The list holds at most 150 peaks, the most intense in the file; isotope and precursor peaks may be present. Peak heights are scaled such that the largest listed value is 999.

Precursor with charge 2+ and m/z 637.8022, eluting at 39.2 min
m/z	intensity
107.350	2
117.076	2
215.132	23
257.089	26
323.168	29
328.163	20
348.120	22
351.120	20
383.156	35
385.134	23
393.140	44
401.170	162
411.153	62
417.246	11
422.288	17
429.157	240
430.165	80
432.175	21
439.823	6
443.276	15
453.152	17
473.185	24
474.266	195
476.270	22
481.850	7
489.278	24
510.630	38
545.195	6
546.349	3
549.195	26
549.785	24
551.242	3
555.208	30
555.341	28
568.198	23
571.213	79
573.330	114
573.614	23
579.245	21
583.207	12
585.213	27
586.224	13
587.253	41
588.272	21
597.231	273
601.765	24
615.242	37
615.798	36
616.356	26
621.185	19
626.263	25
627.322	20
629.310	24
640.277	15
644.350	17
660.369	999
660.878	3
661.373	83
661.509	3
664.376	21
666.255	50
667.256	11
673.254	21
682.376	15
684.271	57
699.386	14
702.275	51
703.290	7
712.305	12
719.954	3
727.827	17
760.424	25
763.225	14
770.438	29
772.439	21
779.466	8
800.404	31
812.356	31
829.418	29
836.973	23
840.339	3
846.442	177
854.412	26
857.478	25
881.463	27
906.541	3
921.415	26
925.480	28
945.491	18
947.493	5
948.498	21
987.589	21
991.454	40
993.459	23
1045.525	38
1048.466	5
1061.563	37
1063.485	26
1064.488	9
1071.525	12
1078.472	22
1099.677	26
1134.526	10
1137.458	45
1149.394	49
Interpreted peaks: 660.369: y6 | 597.231: b5-H2O | 429.157: b4 | 474.266: y4 | 846.442: y7 | 573.330: y5 | 661.373: y6 13C | 411.153: b4-H2O | 684.271: b6-H2O | 702.275: b6 | 615.242: b5 | 829.418: y7-NH3 | 417.246: y3 | 947.493: y8 | 840.339: b8-H2O
Candidate sequences:
1. [-17.0265]-QTDTWSVGLER: 0.99
Modifications: cyclisation to pyroglutamate on the N-terminus; Chemical formula: C55H83N15O20; Calculated mass: 1273.5939 Da; Backbone bonds with an ion: 6 of 10; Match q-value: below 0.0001; Protein: Iron complex outermembrane recepter protein (SAMN05444388_104265, A0A1M5MQV2); Location: 734-744; Neutral mass: 1273.590 Da; Order not shown by the fragments: Q1-D3, L9-R11

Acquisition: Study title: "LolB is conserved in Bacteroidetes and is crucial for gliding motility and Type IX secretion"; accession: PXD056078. The sample is from Flavobacterium johnsoniae. Cleaved with trypsin. MS/MS acquired on timsTOF Pro.